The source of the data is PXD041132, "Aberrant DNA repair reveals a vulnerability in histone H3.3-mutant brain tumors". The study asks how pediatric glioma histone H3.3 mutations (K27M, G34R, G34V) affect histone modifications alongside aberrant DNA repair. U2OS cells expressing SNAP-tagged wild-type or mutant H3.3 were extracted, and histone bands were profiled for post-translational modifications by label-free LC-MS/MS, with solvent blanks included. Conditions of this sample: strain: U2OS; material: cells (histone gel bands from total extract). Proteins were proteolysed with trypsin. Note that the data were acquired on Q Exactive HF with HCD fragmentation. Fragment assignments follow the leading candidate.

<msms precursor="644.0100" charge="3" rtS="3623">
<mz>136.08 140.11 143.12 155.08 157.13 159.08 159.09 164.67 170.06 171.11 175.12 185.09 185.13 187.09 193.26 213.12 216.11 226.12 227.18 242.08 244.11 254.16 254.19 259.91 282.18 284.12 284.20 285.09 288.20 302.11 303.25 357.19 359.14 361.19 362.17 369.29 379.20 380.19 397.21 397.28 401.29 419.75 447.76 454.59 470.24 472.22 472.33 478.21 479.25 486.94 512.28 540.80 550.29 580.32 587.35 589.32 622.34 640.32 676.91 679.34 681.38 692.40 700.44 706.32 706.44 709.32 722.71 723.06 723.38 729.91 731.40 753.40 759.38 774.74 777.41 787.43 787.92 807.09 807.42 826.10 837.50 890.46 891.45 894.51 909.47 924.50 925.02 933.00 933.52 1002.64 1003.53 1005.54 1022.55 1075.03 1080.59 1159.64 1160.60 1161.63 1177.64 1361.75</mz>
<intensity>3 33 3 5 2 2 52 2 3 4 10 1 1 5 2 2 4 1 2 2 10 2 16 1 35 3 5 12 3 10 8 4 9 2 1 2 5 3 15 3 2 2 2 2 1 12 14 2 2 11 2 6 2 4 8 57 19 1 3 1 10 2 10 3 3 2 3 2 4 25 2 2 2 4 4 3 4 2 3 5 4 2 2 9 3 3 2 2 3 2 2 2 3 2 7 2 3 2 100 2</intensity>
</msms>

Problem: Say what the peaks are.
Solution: 175.12 [y1] | 288.20 [y2] | 401.29 [y3] | 472.33 [y4] | 587.35 [y5] | 700.44 [y6] | 837.50 [y7] | 894.51 [y8] | 447.76 [y8^2+] | 512.28 [y9^2+] | 1080.59 [y10] | 540.80 [y10^2+] | 1177.64 [y11] | 589.32 [y11^2+] | 1361.75 [y12] | 681.38 [y12^2+] | 729.91 [y13^2+] | 787.43 [y14^2+] | 171.11 [b2] | 357.19 [b3] | 472.22 [b4] | 753.40 [b6] | 1005.54 [y9-H2O] | 1159.64 [y11-H2O] | 1160.60 [y11-NH3] | 580.32 [y11-H2O^2+] | 143.12 [a2] | 155.08 [int PG] | 157.13 [int AL-CO] | 185.13 [int AL] | 216.11 [int GW-CO] | 227.18 [int LL] | 244.11 [int GW] | 254.19 [int PK[Propionyl]-CO] | 282.18 [int PK[Propionyl]] | 284.12 [int PGE] | 302.11 [int WD] | 359.14 [int GWD] | 397.21 [int DPK[Propionyl]] | 478.21 [int PGEGH] | 159.09 [immonium W] | 787.92 [y14^2+ M+1]

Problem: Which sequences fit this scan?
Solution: LGWDPK[Propionyl]PGEGHLDALLR
Confidence in the match: 90%